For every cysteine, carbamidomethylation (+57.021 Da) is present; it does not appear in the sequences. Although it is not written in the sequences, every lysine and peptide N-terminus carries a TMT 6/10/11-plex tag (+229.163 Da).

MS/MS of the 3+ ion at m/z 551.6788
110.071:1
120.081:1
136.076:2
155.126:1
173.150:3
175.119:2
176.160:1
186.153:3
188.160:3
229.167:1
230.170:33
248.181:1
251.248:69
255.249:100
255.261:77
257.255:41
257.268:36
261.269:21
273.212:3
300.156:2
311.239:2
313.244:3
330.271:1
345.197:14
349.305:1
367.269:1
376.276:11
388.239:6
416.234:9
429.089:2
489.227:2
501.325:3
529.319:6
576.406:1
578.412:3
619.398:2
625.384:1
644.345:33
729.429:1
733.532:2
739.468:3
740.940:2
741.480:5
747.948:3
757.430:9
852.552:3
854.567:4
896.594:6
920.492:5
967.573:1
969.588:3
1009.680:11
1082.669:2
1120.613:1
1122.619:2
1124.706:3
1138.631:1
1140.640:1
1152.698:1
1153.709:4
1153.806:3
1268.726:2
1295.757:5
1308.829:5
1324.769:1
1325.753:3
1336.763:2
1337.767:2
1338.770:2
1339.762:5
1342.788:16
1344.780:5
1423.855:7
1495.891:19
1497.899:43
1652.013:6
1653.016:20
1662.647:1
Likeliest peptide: DALDIYKK (confident)
Elemental formula: C68[13C]12H132N13[15N]3O20
Theoretical neutral mass: 1652.0117 Da
Error: +1.7 ppm
Share of listed intensity explained: 25%
Bond coverage: 7 of 7
Protein: Si:ch211-200p22.4 (A0A3Q2CSR4)
Position in protein: 196-203
Organism: Cyprinodon variegatus
Measured neutral mass: 1652.015 Da
What each peak is: 136.076 -> imm(Y), 230.170 -> whole tag, 345.197 -> b1, 367.269 -> y2^2+, 376.276 -> y1, 388.239 -> a2, 416.234 -> b2, 501.325 -> a3, 529.319 -> b3, 619.398 -> y6^2+, 644.345 -> b4, 729.429 -> a5, 733.532 -> y2, 757.430 -> b5, 896.594 -> y3, 920.492 -> b6, 1009.680 -> y4, 1124.706 -> y5, 1308.829 -> y7, 1653.016 -> prec

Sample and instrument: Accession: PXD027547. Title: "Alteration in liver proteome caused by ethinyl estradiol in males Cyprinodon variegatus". Sampled organism(s): Cyprinodon variegatus. Liver proteins extracted in urea/thiourea/CHAPS by sonication, acetone precipitated, trypsin digested, TMT10-plex labelled, pooled, high-pH reversed-phase fractionated into 8 fractions; nanoLC (EASY-nLC) ESI-MS/MS on LTQ Orbitrap Elite. Sample details: run type: fraction series; material: liver; sex: male; TMT mix: 5 ethinyl estradiol 100 ng/L pools and 5 solvent control (DMSO) pools; time: 7 days exposure. For digestion, trypsin was used. Instrument: LTQ Orbitrap Elite.